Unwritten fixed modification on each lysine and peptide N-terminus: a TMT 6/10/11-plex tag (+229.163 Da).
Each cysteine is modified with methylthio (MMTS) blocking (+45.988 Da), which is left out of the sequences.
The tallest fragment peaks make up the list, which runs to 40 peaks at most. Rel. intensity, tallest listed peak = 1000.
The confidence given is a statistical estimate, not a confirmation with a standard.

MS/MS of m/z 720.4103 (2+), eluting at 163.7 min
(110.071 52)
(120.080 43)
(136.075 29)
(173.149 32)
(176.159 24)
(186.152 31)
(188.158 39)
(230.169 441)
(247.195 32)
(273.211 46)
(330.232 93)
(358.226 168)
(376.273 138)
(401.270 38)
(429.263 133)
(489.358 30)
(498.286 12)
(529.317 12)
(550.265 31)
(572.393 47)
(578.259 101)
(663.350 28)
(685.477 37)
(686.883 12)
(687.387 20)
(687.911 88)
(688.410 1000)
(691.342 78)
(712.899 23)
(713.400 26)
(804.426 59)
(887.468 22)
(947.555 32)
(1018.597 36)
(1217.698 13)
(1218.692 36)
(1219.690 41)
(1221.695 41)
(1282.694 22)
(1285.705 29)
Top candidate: QACILM[Oxidation]IK (very high)
Molecular formula: C57[13C]8H116N12[15N]2O15S3
Mass error: -3.8 ppm
Backbone bonds with an ion: 7 of 7
Observed mass: 1438.806 Da
Order not fixed by the main ion series: none
Marked peaks: 376.27: y1 | 489.36: y2 | 358.23: b1 | 429.26: b2 | 578.26: b3 | 691.34: b4 | 804.43: b5 | 572.39: y3-CH4SO | 685.48: y4-CH4SO | 947.56: y6-CH4SO | 1018.60: y7-CH4SO | 887.47: b6-CH4SO | 330.23: a1 | 401.27: a2 | 550.27: a3 | 663.35: a4 | 688.41: precursor-CH4SO++ | 230.17: tag ion

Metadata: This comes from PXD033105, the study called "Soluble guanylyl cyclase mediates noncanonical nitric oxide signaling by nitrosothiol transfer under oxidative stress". Organisms in this study: Mus musculus and Rattus norvegicus. Digested with trypsin. Instrument: Q Exactive HF.